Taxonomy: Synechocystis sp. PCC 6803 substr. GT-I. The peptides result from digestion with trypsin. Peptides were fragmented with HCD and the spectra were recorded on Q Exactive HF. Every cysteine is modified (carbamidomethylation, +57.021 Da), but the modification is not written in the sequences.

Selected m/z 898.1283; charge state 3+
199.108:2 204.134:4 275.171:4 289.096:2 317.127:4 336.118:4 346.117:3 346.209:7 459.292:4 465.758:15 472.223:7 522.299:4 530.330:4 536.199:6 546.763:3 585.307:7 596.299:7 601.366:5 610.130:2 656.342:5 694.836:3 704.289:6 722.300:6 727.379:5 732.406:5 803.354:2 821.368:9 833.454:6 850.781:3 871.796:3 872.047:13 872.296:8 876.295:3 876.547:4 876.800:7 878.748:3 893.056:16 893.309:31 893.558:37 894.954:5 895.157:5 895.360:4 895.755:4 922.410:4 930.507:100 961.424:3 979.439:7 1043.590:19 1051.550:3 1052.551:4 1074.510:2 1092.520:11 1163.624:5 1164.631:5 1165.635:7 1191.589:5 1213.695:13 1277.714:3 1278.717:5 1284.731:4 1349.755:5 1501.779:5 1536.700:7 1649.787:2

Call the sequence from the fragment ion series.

With a charge of 3+, the precursor at m/z 898.1283 amounts to 2691.363 Da as a neutral molecule.

y series from the C-terminal end, starting value H2O + H+ (19.018):
y2 204.134: +185.116 = possibly G + K (order not shown)
y3 275.171: +71.037 = A
y4 346.209: +71.038 = A
y5 459.292: +113.083 = L/I
y6 530.330: +71.038 = A
y7 601.366: +71.036 = A
y8 732.406: +131.040 = M
y9 833.454: +101.048 = T
y10 930.507: +97.053 = P
y11 1043.590: +113.083 = L/I
y13 1213.695: +170.105 = possibly A + V, or G + L/I (order not shown)
y14 1284.731: +71.036 = A
y16 1501.779: +217.048 = possibly C(+57.02) + G (order not shown)
Beyond the last y ion, up to the whole peptide (MH+): 1190.59 = a gap (residues unknown)

b-ion ladder, read starting at the N-terminus, from a single proton (1.007):
b(n) 336.118: +335.111 = a gap (residues unknown)
b(n) 536.199: +200.081 = possibly A + E (order not shown)
b(n) 722.300: +186.101 = possibly S + V (order not shown)
b(n) 821.368: +99.068 = V
b(n) 922.410: +101.042 = T
b(n) 979.439: +57.029 = G
b(n) 1092.520: +113.081 = L/I
b(n) 1191.589: +99.069 = V
b(n) 1536.700: +345.111 = a gap (residues unknown)
b(n) 1649.787: +113.087 = L/I

From b 1536.700, y 1213.695 and the neutral mass: 57.02 = G

Partial sequence: [335.111 Da][200.081 Da][186.101 Da]VTGLV[217.048 Da]AGLLPTMAALAA[185.116 Da]. I and L are not distinguished.

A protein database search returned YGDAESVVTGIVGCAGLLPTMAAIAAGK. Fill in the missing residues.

335.111 Da is YGD, whose residues add up to 335.112.
200.081 Da is AE, whose residues add up to 200.080.
186.101 Da is SV, whose residues add up to 186.100.
217.048 Da is GC[Carbamidomethyl], whose residues add up to 217.052.
185.116 Da is GK, whose residues add up to 185.116.
Whole peptide: calculated 2691.361 Da, measured 2691.363.

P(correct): 99%
Annotated peaks: 930.507 [y10], 1043.590 [y11], 465.758 [y10²⁺], 1213.695 [y13], 1092.520 [b11], 821.368 [b8], 346.209 [y4], 585.307 [int PTMAAI], 979.439 [b10], 1536.700 [b16], 472.223 [int PTMAA], 833.454 [y9], 722.300 [b7], 704.289 [b7-H2O], 536.199 [b5], 732.406 [y8], 601.366 [y7], 1501.779 [y16], 1191.589 [b12], 204.134 [y2], 459.292 [y5], 530.330 [y6], 1284.731 [y14], 336.118 [b3], 522.299 [y11²⁺], 922.410 [b9], 317.127 [int VGC], 275.171 [y3], 346.117 [int GCAG], 961.424 [b10-H2O], 289.096 [int GCA], 1074.510 [b11-H2O], 803.354 [b8-H2O], 199.108 [int PT], 1649.787 [b17]